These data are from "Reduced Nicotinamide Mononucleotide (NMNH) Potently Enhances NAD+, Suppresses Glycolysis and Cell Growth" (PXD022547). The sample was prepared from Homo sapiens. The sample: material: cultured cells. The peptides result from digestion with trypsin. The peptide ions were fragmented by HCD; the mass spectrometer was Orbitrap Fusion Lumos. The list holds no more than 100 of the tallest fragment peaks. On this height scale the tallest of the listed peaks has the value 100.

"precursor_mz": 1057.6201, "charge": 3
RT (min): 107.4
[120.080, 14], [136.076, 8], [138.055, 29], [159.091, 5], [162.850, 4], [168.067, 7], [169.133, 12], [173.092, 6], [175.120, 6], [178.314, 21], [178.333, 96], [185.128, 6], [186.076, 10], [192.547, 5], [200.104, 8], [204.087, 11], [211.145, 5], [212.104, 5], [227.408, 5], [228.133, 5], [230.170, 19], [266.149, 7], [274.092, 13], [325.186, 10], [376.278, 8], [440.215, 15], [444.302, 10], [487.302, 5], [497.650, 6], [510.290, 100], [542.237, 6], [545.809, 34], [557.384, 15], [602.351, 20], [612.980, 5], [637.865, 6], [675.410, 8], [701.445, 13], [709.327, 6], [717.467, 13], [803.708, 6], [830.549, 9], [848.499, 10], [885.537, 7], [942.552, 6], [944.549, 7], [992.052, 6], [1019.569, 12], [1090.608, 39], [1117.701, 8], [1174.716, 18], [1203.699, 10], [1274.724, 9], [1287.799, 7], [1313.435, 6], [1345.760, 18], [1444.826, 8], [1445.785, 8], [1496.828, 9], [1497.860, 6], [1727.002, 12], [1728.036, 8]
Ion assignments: 717.467: y4, 830.549: y5 +I, 1117.701: y8 +STV, 1174.716: y9 +G, 1287.799: y10 +L, 1727.002: y14, 444.302: b2 +[+229.1629]-TI, 557.384: b3 +I, 701.445: b5 +GS, 848.499: b6 +F, 1019.569: b8 +NG, 1090.608: b9 +A, 1203.699: b10 +L, 1274.724: b11 +A, 1345.760: b12 +A, 1444.826: b13 +V, 944.549: b7-H2O, 325.186: PVQ internal, 440.215: PVQD internal, 120.080: F immonium, 230.170: tag ion
Sequences that fit:
1) [+229.1629]-TIIGSFNGALAAVPVQDLGSTVIK[+229.1629]EVL (confidence 0.99)
PTMs: a TMT 6/10/11-plex tag on the N-terminus and a TMT 6/10/11-plex tag on K24 | Precursor mass error: +0.5 ppm | Cleavages seen: 15 of 26 | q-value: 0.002 | Protein's organism: Homo sapiens | Stretches of unproven order: T1-I2, G4-S5, N7-G8, P14-D17, S20-V22, K24-L27